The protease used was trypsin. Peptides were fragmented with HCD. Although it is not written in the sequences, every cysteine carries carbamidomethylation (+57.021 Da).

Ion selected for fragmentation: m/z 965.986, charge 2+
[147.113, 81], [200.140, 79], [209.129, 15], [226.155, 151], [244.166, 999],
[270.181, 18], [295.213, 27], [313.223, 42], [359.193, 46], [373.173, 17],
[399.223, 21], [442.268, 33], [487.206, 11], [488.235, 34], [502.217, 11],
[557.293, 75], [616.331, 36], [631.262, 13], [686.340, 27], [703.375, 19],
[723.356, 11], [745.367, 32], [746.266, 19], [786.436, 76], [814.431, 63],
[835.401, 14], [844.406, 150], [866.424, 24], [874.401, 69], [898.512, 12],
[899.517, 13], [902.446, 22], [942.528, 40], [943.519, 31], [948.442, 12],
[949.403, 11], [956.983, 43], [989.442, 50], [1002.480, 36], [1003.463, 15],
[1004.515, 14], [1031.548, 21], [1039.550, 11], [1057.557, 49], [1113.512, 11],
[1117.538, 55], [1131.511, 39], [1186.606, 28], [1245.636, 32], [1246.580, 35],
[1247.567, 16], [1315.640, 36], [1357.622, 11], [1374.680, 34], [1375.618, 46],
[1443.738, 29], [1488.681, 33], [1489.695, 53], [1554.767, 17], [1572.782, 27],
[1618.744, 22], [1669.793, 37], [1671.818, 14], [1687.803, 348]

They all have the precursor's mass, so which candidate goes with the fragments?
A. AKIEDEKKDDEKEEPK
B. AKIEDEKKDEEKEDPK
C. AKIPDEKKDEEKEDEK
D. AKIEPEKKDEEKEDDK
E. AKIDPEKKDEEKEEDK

B, AKIEDEKKDEEKEDPK.

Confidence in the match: 99%
Fragment matches: [(147.11, "y1"), (200.14, "b2"), (226.16, "y2-H2O"), (244.17, "y2"), (295.21, "b3-H2O"), (313.22, "b3"), (359.19, "y3"), (373.17, "int DEK"), (442.27, "b4"), (487.21, "int IEDE"), (488.24, "y4"), (502.22, "int EDEK"), (557.29, "b5"), (616.33, "y5"), (686.34, "b6"), (745.37, "y6"), (786.44, "a7"), (814.43, "b7"), (835.40, "b14-H2O²⁺"), (844.41, "b14²⁺"), (866.42, "y14²⁺"), (942.53, "b8"), (956.98, "parent-H2O²⁺"), (989.44, "y8"), (1039.55, "b9-H2O"), (1057.56, "b9"), (1117.54, "y9"), (1186.61, "b10"), (1245.64, "y10"), (1315.64, "b11"), (1374.68, "y11"), (1443.74, "b12"), (1489.70, "y12"), (1554.77, "b13-H2O"), (1572.78, "b13"), (1618.74, "y13"), (1669.79, "b14-H2O"), (1687.80, "b14")]